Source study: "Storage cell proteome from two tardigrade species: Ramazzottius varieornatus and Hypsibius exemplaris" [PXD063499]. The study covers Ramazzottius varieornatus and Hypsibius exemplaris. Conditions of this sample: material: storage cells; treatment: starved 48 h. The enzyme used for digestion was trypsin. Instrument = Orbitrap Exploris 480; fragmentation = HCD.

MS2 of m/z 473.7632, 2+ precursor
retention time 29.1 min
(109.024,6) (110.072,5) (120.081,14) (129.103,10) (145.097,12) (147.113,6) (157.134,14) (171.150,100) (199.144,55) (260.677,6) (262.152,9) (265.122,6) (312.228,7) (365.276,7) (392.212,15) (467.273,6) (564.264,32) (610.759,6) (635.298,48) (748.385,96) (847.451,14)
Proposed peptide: VVLAGDSSAK
Confidence: confident, 99%
Lower-ranked matches: none in contention
Modifications: none
Formula: C40H71N11O15
Error: -1.3 ppm
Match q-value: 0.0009
Source protein: Nascent polypeptide-associated complex subunit alpha-like protein 1 (BV898_04316, A0A1W0X2Q7)
Order not fixed by the main ion series: G5-D6, S7-A9
Fragment assignments: 129.103 y1-H2O; 147.113 y1; 171.150 a2; 199.144 b2; 312.228 b3; 392.212 y4; 564.264 y6; 635.298 y7; 748.385 y8; 847.451 y9